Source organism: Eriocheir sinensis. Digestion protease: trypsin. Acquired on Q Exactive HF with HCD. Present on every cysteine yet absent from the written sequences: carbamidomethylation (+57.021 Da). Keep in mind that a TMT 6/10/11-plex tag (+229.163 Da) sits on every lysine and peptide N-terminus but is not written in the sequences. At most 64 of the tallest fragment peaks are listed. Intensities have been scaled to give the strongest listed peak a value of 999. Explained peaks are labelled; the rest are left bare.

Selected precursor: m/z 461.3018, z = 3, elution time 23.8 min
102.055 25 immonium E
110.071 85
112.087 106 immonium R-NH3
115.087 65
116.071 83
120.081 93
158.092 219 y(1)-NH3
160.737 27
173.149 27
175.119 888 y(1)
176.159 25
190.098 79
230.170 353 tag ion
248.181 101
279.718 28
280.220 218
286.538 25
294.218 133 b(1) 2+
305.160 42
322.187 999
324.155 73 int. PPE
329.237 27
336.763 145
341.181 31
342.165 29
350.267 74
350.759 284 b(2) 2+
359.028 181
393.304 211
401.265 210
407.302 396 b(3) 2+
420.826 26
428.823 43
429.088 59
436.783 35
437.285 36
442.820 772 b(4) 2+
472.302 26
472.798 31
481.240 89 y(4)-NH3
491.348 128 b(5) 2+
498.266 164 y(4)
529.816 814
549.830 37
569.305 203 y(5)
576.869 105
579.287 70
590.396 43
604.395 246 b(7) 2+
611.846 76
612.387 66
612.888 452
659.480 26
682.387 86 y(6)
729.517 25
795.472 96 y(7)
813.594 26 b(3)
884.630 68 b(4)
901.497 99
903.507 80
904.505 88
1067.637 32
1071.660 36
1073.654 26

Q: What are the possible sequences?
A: KIIAPPER [near certain]